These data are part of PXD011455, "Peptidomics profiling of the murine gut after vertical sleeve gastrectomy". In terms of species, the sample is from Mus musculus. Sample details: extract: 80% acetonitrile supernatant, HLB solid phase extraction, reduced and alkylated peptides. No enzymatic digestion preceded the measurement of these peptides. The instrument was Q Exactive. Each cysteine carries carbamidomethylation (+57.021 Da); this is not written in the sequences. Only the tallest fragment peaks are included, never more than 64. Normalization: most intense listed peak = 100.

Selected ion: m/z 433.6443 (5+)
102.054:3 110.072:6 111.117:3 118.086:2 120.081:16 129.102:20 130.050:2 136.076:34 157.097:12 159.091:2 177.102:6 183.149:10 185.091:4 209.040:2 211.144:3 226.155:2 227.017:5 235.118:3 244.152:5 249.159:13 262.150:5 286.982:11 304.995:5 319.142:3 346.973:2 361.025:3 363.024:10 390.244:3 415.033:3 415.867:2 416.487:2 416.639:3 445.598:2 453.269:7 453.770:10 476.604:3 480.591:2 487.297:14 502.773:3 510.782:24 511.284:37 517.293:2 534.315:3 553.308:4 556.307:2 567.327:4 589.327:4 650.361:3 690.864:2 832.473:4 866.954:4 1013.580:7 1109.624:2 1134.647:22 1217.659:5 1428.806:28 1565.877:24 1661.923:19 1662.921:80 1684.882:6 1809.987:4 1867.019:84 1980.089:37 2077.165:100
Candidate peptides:
#1 SPIGFPHKRPHFLYPKSR, 99%
Mods: none | Chemical formula: C103H154N30O22 | Monoisotopic mass: 2163.1854 Da | Precursor mass error: -0.1 ppm | Cleavages seen: 12 of 17 | From protein: Clusterin (Clu, Q06890) | Position in protein: 206-223 | Order not shown by the fragments: K8-R9, P10-L13, S17-R18
Peak annotations:
102.054 3 unassigned
110.072 6 H immonium
111.117 3 unassigned
118.086 2 unassigned
120.081 16 F immonium
129.102 20 unassigned
130.050 2 unassigned
136.076 34 Y immonium
157.097 12 a2
159.091 2 unassigned
177.102 6 unassigned
183.149 10 internal PI-CO
185.091 4 b2
209.040 2 unassigned
211.144 3 internal PI
226.155 2 internal PK
227.017 5 unassigned
235.118 3 internal PH
244.152 5 y4++
249.159 13 unassigned
262.150 5 y2
286.982 11 unassigned
304.995 5 unassigned
319.142 3 unassigned
346.973 2 unassigned
361.025 3 unassigned
363.024 10 unassigned
390.244 3 y3
415.033 3 unassigned
415.867 2 unassigned
416.487 2 unassigned
416.639 3 unassigned
445.598 2 unassigned
453.269 7 unassigned
453.770 10 unassigned
476.604 3 unassigned
480.591 2 unassigned
487.297 14 y4
502.773 3 unassigned
510.782 24 b9++
511.284 37 unassigned
517.293 2 unassigned
534.315 3 unassigned
553.308 4 unassigned
556.307 2 unassigned
567.327 4 unassigned
589.327 4 unassigned
650.361 3 y5
690.864 2 unassigned
832.473 4 unassigned
866.954 4 unassigned
1013.580 7 unassigned
1109.624 2 unassigned
1134.647 22 unassigned
1217.659 5 unassigned
1428.806 28 y11
1565.877 24 y12
1661.923 19 unassigned
1662.921 80 y13
1684.882 6 unassigned
1809.987 4 y14
1867.019 84 y15
1980.089 37 y16
2077.165 100 y17